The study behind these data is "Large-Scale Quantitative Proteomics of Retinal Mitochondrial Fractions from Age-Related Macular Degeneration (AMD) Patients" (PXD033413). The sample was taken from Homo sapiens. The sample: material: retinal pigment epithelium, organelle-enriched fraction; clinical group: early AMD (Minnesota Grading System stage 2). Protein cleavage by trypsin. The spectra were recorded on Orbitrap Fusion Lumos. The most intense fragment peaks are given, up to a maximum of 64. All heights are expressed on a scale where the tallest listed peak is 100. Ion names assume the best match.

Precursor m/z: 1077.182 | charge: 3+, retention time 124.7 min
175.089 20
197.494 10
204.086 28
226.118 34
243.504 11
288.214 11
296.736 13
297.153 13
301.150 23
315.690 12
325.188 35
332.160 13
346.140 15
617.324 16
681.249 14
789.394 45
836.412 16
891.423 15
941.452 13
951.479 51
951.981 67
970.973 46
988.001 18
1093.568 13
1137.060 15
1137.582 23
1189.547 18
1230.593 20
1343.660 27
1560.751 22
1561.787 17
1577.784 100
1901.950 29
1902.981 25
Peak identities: 175.089 (a2+) | 226.118 (internal PQ) | 297.153 (internal APQ) | 301.150 (internal SNV) | 325.188 (internal PQV) | 617.324 (y5+) | 681.249 (b6+) | 789.394 (y13++) | 951.479 (y16++) | 951.981 (y16++ M+1) | 1093.568 (y19++) | 1137.060 (y20++) | 1230.593 (y10+) | 1343.660 (y11+) | 1560.751 (y13-NH3+) | 1577.784 (y13+) | 1901.950 (y16+)
Candidates, best first:
1. AMDDTFYLSNVAPQVPHLNQNAWNNLEK (0.90)
Modified residues: none; Formula: C143H213N39O45S; Calculated mass: 3228.5298 Da; Cleavages seen: 8 of 27; Protein: Endonuclease G, mitochondrial (ENDOG, Q14249); Order not shown by the fragments: A1-F6, Y7-L8, N10-A12, P13-V15, P16-H17, N19-W23, N24-K28